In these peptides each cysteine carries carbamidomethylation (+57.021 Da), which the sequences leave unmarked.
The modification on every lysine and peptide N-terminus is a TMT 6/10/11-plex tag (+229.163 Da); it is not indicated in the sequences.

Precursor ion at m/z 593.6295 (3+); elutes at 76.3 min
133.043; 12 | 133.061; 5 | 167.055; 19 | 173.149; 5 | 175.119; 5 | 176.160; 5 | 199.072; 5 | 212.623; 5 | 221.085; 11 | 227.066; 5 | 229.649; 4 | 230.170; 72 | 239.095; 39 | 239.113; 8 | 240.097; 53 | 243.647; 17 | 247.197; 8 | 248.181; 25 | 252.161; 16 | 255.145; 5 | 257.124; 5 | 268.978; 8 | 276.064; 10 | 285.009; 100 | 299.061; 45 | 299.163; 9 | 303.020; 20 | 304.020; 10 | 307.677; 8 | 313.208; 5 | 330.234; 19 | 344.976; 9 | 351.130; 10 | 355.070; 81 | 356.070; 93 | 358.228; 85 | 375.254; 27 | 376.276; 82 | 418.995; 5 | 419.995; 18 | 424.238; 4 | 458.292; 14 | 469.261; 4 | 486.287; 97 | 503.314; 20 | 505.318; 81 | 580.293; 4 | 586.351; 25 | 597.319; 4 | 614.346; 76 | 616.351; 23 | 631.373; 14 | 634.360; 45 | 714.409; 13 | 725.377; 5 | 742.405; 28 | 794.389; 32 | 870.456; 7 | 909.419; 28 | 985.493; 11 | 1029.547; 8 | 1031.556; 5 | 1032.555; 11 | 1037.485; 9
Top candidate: QQQQQDCEEK (near certain, 99%)
Chemical formula: C66[13C]8H121N19[15N]2O27S | Calculated monoisotopic mass: 1777.8671 Da | Error: -0.2 ppm | Intensity explained: 51% | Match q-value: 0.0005 | From protein: Rab GTPase-binding effector protein 2 (RABEP2, Q9H5N1)
What each peak is: 376.276 y1, 505.318 y2, 634.360 y3, 794.389 y4, 909.419 y5, 1037.485 y6, 358.228 b1, 486.287 b2, 614.346 b3, 742.405 b4, 870.456 b5, 985.493 b6, 616.351 y3-H2O, 469.261 b2-NH3, 597.319 b3-NH3, 725.377 b4-NH3, 330.234 a1, 458.292 a2, 586.351 a3, 714.409 a4, 257.124 int QQ, 276.064 int DC, 133.043 Imm-C(cam), 230.170 whole tag

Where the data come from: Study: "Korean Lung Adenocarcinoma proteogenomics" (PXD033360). The sample was taken from Homo sapiens. Digestion enzyme: trypsin. Which instrument and fragmentation? Q Exactive and HCD.